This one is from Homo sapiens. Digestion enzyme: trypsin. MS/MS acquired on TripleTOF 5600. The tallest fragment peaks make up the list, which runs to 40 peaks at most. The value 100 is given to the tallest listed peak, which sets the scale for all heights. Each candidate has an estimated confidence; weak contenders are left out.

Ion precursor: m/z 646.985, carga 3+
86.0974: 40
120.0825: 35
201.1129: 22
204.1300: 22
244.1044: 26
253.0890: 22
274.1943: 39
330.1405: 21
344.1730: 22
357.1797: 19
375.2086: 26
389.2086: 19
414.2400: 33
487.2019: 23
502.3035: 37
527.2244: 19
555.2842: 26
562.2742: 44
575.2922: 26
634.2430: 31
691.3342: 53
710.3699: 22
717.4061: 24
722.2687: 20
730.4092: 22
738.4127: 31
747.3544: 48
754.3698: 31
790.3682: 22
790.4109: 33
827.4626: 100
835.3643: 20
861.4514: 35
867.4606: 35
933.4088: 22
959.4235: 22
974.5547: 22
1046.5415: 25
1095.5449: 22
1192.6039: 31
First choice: DHSFFIPDIEYLSDIK
ID confidence: fairly high
Matched intensity: 28% | Backbone bonds with an ion: 7 of 15 | Precursor neutral mass: 1937.933 Da | Order not shown by the fragments: D1-H2, S3-F4, F5-I6, Y11-K16
Interpreted peaks: y6 738.4127, y7 867.4606, y9 1095.5449, y10 1192.6039, b2 253.0890, b4 487.2019, b4²⁺ 244.1044, b6 747.3544, b8 959.4235, immonium L/I 86.0974, immonium F 120.0825